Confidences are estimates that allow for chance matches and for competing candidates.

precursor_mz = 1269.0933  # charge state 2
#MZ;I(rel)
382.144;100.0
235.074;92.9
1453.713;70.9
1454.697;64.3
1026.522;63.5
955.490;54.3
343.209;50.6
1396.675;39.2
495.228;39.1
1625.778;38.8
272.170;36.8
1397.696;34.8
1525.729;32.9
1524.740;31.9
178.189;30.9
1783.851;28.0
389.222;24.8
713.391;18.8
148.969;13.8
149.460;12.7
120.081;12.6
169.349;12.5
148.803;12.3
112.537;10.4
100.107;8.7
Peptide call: SM[Oxidation]FLQMGTTAGPSGEAGGGAGLAEAPR
Assignment confidence: 99%
Next best: none
Elemental formula: C105H169N31O38S2
Calculated mass: 2536.1686 Da
Bonds covered: 13 of 26
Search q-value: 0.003
Observed mass: 2536.172 Da
Residues the ladder does not order: S1-M2, Q5-M6, G7-T8, P12-E15, G17-A20, G21-E24, P26-R27
Ions assigned: [(382.14, "b3"), (235.07, "b2"), (1453.71, "y17"), (1026.52, "y12"), (955.49, "y11"), (343.21, "y3"), (1396.68, "y16"), (495.23, "b4"), (1625.78, "y19"), (272.17, "y2"), (1524.74, "y18"), (1783.85, "y21"), (713.39, "y7"), (120.08, "immonium F")]

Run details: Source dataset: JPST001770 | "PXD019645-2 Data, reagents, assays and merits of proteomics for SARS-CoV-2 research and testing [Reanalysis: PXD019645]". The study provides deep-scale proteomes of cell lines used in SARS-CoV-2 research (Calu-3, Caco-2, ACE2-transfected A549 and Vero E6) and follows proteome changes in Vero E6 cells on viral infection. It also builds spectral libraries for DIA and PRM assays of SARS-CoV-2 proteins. Cell line proteomes, deep-scale with peptide fractionation; LC-MS/MS on an Orbitrap Fusion Lumos; reanalysed with MaxQuant. The protease used was trypsin. Mass spectrometer used: Orbitrap Fusion Lumos.